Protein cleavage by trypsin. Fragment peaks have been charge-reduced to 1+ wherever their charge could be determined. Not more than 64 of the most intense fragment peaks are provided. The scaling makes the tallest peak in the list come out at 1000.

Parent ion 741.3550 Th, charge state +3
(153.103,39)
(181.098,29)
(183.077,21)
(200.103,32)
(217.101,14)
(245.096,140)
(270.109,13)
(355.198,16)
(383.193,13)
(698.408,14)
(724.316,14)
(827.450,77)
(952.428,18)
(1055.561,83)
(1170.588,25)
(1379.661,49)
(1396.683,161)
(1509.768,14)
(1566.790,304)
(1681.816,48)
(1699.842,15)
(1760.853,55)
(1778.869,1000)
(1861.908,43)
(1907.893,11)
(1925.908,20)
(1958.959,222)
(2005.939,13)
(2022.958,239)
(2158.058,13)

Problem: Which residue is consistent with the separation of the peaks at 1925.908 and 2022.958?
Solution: With a residue mass of 97.053, proline (P) matches the gap of 97.050.

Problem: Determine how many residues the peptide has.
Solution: Length: 20 residues.

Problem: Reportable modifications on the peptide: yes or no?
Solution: Yes, oxidation on M4.

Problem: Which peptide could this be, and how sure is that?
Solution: AQPM(ox)PDGLPEDIDEGRVNPR
Estimated confidence: 99%
Could also be: nothing close

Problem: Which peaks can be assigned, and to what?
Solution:
mz,ion
183.077,b2-NH3
200.103,b2
217.101,internal PM(ox)-CO
245.096,internal PM(ox)
270.109,internal PDG
383.193,internal PDGL
698.408,y6
827.450,y7
1055.561,y9
1170.588,y10
1379.661,y12-NH3
1396.683,y12
1509.768,y13
1566.790,y14
1681.816,y15
1760.853,y16-H2O
1778.869,y16
1861.908,y17-CH4SO
1907.893,y17-H2O
1925.908,y17
1958.959,y18-CH4SO
2005.939,y18-NH3
2022.958,y18